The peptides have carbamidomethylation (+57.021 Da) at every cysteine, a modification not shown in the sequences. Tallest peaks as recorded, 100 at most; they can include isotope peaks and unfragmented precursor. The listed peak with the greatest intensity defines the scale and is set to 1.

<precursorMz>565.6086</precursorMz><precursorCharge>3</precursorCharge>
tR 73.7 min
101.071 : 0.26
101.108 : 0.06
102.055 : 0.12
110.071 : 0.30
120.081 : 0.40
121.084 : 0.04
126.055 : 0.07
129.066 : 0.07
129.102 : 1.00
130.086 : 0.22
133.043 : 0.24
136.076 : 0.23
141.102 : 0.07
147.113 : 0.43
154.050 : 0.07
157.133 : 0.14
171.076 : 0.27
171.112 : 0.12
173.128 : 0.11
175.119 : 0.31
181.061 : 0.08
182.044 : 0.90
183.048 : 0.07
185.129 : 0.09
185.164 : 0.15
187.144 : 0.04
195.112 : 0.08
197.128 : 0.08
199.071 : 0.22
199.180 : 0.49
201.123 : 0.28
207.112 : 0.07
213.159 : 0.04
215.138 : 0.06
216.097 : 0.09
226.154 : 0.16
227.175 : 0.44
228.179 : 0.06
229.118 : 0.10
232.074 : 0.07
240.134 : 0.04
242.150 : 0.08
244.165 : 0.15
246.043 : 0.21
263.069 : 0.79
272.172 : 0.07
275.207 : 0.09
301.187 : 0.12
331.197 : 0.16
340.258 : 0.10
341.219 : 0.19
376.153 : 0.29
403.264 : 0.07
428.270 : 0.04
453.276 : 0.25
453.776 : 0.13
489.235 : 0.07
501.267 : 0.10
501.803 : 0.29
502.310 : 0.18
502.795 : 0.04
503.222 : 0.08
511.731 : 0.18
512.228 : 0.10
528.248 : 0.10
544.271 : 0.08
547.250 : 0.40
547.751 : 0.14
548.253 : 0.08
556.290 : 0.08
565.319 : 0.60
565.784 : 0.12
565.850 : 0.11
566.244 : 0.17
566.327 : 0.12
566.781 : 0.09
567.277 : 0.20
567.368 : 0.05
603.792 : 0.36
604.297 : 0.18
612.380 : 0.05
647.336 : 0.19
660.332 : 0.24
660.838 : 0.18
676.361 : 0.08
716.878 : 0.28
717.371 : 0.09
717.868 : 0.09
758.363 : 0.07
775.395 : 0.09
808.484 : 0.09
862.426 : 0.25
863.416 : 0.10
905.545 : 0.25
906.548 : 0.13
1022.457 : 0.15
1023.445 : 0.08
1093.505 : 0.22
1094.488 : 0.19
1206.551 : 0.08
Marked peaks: 101.071 -> imm. Q, 101.108 -> imm. K, 102.055 -> imm. E, 129.102 -> y1-H2O, 130.086 -> y1-NH3, 133.043 -> imm. C(cam), 147.113 -> y1, 199.071 -> b2-CH4SO, 263.069 -> b2, 275.207 -> y2, 340.258 -> internal LLL, 376.153 -> b3, 403.264 -> y3, 489.235 -> b4, 503.222 -> y8-NH3(2+), 511.731 -> y8(2+), 512.228 -> y8(2+) 13C, 544.271 -> precursor-CH4SO(3+), 547.250 -> y9(2+), 547.751 -> y9(2+) 13C, 548.253 -> y9(2+) 13C2, 603.792 -> y10(2+), 604.297 -> y10(2+) 13C, 647.336 -> y5, 660.332 -> y11(2+), 660.838 -> y11(2+) 13C, 716.878 -> y12(2+), 758.363 -> y6-NH3, 775.395 -> y6, 862.426 -> y7, 1022.457 -> y8, 1093.505 -> y9
Peptide: DM[Oxidation]LLLACSQDEQKK
Chance of being right: 0.99
Mods: oxidation on M2 | Calculated monoisotopic mass: 1693.8015 Da | Explained intensity: 41% | Measured neutral mass: 1693.804 Da | Order taken from the database: D1-M2, D10-E11

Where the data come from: Source species: Homo sapiens. The protein sample was treated with trypsin for digestion. Which fragmentation method? HCD.